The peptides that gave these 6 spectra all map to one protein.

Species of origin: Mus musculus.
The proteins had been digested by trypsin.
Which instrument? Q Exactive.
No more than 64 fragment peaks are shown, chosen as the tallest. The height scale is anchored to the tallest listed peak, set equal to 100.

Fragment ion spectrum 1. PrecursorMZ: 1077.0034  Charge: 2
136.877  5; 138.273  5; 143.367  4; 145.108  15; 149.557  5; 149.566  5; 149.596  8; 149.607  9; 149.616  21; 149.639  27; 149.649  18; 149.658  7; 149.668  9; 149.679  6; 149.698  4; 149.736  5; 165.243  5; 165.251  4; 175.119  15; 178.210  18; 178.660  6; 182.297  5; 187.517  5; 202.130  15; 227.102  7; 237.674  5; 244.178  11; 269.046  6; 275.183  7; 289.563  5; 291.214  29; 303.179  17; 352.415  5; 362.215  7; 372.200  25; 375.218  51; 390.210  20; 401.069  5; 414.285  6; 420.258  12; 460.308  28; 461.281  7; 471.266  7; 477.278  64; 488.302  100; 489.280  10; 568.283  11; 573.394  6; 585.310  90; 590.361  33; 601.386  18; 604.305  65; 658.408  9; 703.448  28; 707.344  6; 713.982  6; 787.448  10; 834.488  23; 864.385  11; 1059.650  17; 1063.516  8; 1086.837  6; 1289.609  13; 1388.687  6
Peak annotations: y1 (175.119) | y5 (585.310) | y9 (1063.516) | y11 (1289.609) | b1 (202.130) | b2 (303.179) | b3 (390.210) | b4 (489.280) | b5 (604.305) | b7 (864.385) | y5-NH3 (568.283) | b3-H2O (372.200) | b4-H2O (471.266) | a2 (275.183) | a3 (362.215) | a4 (461.281) | cleaved tag (145.108)
Top hit: (itraq4)-GTSVDMEPEYISDGPQQR
Certainty: 0.99
Not ruled out: n/a

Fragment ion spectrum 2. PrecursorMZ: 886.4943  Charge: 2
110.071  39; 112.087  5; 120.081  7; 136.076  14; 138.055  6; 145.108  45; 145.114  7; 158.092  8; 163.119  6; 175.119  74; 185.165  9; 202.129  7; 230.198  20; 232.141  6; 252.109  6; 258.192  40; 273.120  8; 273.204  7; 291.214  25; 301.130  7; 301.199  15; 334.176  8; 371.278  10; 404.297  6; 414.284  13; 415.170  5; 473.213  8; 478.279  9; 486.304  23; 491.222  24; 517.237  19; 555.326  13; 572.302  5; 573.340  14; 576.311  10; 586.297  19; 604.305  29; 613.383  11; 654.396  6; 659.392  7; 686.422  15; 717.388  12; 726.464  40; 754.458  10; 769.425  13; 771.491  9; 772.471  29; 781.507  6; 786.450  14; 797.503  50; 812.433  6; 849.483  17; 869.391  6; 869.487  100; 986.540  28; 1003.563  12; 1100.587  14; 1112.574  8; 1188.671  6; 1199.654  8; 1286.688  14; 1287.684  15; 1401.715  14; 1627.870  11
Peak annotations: y1 (175.119) | y6 (686.422) | y7 (849.483) | y8 (986.540) | y9 (1100.587) | y10 (1199.654) | y11 (1286.688) | y12 (1401.715) | b1 (258.192) | b2 (371.278) | b3 (486.304) | b4 (573.340) | b6 (786.450) | b9 2+ (572.302) | y1-NH3 (158.092) | y2-NH3 (273.120) | b4-H2O (555.326) | b5-H2O (654.396) | b6-NH3 (769.425) | a1 (230.198) | internal YGL (334.176) | internal NHY (415.170) | immonium H (110.071) | immonium R-NH3 (112.087) | immonium Y (136.076) | cleaved tag (145.108) | y11 isotope (1287.684)
Top hit: (itraq4)-LIN(deam)SVNHYGLLIDR
Certainty: 0.99
Not ruled out: n/a

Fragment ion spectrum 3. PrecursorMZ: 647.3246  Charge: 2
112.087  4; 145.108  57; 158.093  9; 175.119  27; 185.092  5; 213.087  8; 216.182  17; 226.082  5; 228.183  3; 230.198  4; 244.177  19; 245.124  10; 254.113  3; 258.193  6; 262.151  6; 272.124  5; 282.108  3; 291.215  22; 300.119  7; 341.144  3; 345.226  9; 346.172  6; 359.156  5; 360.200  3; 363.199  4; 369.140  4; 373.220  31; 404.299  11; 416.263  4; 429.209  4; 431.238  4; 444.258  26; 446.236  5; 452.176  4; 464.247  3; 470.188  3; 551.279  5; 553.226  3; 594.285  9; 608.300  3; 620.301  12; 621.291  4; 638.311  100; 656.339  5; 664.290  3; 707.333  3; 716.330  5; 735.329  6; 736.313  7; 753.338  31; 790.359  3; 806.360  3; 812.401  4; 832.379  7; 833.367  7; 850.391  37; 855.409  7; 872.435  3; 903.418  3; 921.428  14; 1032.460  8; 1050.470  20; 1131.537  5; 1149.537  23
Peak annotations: y1 (175.119) | y2 (262.151) | y3 (363.199) | y4 (464.247) | y5 (551.279) | y6 (638.311) | y7 (753.338) | y8 (850.391) | y9 (921.428) | y10 (1050.470) | b1 (244.177) | b2 (373.220) | b3 (444.258) | b5 (656.339) | y1-NH3 (158.093) | y2-NH3 (245.124) | y3-NH3 (346.172) | y4-H2O (446.236) | y6-H2O (620.301) | y7-H2O (735.329) | y7-NH3 (736.313) | y8-H2O (832.379) | y8-NH3 (833.367) | y9-H2O (903.418) | y10-H2O (1032.460) | a1 (216.182) | a2 (345.226) | a3 (416.263) | internal PN(deam)-CO (185.092) | internal PN(deam) (213.087) | internal PN(deam)S-H2O (282.108) | internal PN(deam)S (300.119) | immonium R-NH3 (112.087) | cleaved tag (145.108)
Top hit: (itraq4)-VEAPN(deam)SSTTSR
Certainty: 0.99
Not ruled out: n/a

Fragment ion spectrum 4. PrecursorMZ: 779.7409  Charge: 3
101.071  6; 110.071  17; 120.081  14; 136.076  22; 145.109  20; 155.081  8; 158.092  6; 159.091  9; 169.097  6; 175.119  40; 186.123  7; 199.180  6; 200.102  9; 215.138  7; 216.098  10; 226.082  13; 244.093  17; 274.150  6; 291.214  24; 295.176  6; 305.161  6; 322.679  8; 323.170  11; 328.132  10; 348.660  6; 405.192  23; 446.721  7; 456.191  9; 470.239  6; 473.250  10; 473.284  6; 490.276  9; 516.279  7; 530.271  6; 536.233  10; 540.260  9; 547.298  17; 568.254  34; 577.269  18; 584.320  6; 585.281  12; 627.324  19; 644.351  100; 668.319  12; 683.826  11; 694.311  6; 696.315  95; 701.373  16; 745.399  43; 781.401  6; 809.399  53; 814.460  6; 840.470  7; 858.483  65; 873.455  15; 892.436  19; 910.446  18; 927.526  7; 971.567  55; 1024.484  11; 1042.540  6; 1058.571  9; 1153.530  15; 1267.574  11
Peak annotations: y1 (175.119) | y4 (490.276) | y5 (547.298) | y5 2+ (274.150) | y6 (644.351) | y6 2+ (322.679) | y7 (745.399) | y8 (858.483) | y9 (971.567) | b2 (405.192) | b3 (568.254) | b4 (696.315) | b5 (809.399) | b6 (910.446) | b7 (1024.484) | b8 (1153.530) | b9 (1267.574) | y1-NH3 (158.092) | y2-NH3 (305.161) | y4-NH3 (473.250) | y5-NH3 (530.271) | y6-NH3 (627.324) | y8-H2O (840.470) | b6-H2O (892.436) | a3 (540.260) | a4 (668.319) | a5 (781.401) | internal PG (155.081) | internal PA (169.097) | internal LT (215.138) | internal TN (216.098) | internal NE-H2O (226.082) | internal NE (244.093) | internal PGPA (323.170) | internal PGPAF (470.239) | immonium Q (101.071) | immonium F (120.081) | immonium Y (136.076) | cleaved tag (145.109)
Top hit: (itraq4)-MEYQLTNENVILTPGPAFR
Certainty: 0.99
Not ruled out: n/a

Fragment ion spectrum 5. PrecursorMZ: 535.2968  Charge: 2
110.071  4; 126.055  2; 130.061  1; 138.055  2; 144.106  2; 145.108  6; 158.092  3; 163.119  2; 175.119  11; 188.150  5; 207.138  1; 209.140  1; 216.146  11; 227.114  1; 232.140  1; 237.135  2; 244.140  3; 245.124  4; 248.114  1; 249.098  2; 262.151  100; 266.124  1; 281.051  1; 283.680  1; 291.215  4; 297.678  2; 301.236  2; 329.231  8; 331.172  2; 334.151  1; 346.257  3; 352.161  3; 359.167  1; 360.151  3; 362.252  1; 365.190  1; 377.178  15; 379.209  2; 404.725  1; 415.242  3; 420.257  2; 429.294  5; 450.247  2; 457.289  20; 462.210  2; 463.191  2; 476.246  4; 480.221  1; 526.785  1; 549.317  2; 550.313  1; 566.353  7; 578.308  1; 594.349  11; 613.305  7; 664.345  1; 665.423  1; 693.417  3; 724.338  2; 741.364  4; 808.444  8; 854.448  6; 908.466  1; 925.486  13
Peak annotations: y1 (175.119) | y2 (262.151) | y3 (377.178) | y4 (476.246) | y5 (613.305) | y6 (741.364) | y7 (854.448) | b1 (216.146) | b2 (329.231) | b3 (457.289) | b4 (594.349) | b4 2+ (297.678) | b5 (693.417) | b6 (808.444) | b6 2+ (404.725) | y1-NH3 (158.092) | y2-H2O (244.140) | y2-NH3 (245.124) | y3-H2O (359.167) | y3-NH3 (360.151) | y6-NH3 (724.338) | a1 (188.150) | a2 (301.236) | a3 (429.294) | a4 (566.353) | a5 (665.423) | precursor-NH3 2+ (526.785) | internal HV-CO (209.140) | internal HV (237.135) | internal QH (266.124) | internal HVN(deam) (352.161) | internal LQH (379.209) | internal QHVN(deam) (480.221) | immonium H (110.071) | cleaved tag (145.108)
Top hit: (itraq4)-ALQHVN(deam)SR
Certainty: 0.99
Not ruled out: n/a

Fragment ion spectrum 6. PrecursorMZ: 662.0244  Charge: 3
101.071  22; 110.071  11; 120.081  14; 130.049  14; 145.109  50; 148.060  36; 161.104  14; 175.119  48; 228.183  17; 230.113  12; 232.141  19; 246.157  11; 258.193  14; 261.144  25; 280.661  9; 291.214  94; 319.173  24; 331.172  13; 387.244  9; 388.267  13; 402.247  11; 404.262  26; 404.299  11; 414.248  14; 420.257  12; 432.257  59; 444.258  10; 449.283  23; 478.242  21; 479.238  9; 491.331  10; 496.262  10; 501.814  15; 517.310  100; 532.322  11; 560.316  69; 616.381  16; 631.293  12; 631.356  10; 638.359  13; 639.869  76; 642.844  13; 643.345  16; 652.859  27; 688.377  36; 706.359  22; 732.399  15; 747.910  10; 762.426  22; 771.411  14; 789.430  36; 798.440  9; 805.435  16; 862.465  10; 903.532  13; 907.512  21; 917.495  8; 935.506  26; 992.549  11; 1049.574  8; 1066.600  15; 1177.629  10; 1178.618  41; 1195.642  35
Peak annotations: y1 (148.060) | y2 (261.144) | y10 (1195.642) | b1 (232.141) | b2 (319.173) | b3 (432.257) | b4 (560.316) | b5 (688.377) | b10 2+ (642.844) | b12 2+ (747.910) | b13 2+ (798.440) | b14 2+ (862.465) | y1-H2O (130.049) | y10-H2O (1177.629) | y10-NH3 (1178.618) | b3-H2O (414.248) | b6-H2O (771.411) | a3 (404.262) | a4 (532.322) | internal PQNR (496.262) | immonium Q (101.071) | cleaved tag (145.109) | b10 2+ isotope (643.345)
Top hit: (itraq4)-SSIQQTPQNRPITQLE
Certainty: 0.99
Not ruled out: n/a

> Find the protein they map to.
Cytosolic 5'-nucleotidase 1B (Nt5c1b, Q91YE9).

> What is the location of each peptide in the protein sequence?
VEAPNSSTTSR (88-98), SSIQQTPQNRPITQLE (119-134), GTSVDMEPEYISDGPQQR (212-229), MEYQLTNENVILTPGPAFR (297-315), ALQHVNSR (319-326), LINSVNHYGLLIDR (354-367).

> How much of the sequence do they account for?
15% (86 of 573 residues).